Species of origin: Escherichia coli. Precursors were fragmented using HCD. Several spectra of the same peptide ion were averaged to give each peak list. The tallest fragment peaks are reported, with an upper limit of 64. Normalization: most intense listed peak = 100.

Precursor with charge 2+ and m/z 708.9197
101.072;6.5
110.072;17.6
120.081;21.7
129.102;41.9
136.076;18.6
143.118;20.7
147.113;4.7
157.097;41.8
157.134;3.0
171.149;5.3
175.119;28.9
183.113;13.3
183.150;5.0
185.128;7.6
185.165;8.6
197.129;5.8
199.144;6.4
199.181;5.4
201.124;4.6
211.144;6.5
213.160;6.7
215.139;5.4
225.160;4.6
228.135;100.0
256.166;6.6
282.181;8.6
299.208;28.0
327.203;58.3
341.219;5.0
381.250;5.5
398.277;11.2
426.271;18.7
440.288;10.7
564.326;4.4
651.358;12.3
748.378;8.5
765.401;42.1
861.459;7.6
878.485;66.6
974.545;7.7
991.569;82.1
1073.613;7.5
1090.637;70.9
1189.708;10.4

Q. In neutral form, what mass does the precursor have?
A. By the relation M = (m/z − 1.00728) × 2, M is 1415.825 Da.

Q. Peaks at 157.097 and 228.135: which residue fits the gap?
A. Gap: 71.038 | Match: alanine (A) | Residue mass: 71.037

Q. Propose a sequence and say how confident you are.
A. {"GVAVVIINSNFKR": "99%"}

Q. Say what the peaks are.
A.
- F immonium, 120.081
- a2, 129.102
- b2, 157.097
- int. VV-CO, 171.149
- y1, 175.119
- int. VI-CO, 185.165
- int. VV, 199.144
- int. VI, 213.160
- b3, 228.135
- a4, 299.208
- b4, 327.203
- int. IIN, 341.219
- a5, 398.277
- b5, 426.271
- int. VIIN, 440.288
- y4, 564.326
- y5, 651.358
- y6-NH3, 748.378
- y6, 765.401
- y7-NH3, 861.459
- y7, 878.485
- y8-NH3, 974.545
- y8, 991.569
- y9-NH3, 1073.613
- y9, 1090.637
- y10, 1189.708

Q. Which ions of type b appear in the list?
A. b2, b3, b4 and b5.

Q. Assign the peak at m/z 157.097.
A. m/z 157.097 is assigned as b2, that is, the first 2 residues (GV), charge 1+.

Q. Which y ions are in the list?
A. y1, y4, y5, y6, y7, y8, y9 and y10.